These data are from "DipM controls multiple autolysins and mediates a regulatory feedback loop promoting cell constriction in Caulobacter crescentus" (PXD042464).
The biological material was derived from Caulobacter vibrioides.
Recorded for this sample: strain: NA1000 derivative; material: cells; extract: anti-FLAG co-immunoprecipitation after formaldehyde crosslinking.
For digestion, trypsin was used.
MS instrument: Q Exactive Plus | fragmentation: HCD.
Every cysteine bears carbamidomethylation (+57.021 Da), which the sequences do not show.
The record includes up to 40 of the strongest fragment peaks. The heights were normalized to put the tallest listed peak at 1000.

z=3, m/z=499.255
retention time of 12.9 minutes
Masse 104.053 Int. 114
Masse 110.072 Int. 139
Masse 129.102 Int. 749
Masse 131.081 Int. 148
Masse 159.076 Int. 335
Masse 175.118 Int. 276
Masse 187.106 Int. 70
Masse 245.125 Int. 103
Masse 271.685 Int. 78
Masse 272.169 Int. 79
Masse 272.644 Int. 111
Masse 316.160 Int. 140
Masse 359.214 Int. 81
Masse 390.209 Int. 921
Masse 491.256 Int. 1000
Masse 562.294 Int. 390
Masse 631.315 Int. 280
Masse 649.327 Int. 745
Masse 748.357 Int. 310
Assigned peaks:
y1 175.118
y4 390.209
y5 491.256
y6 562.294
y7 649.327
b3 359.214
b8 748.357
y2-17 245.125
y3-17 316.160
y6-18(2+) 272.644
y7-18 631.315
int. TG-28 131.081
int. TG 159.076
int. VS 187.106
immonium M 104.053
Suggested sequence: MKVSSTGGVSATGASR
Conf.: 0.85
Mods: none
Molecular formula: C59H106N20O23S
Bond coverage: 7 of 15
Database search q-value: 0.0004
Protein match: Flagellar assembly protein FliX (fliX, O32348)
Residues: 1-16
Neutral mass: 1494.743 Da
Order taken from the database: M1-V3, S4-G8, G13-S15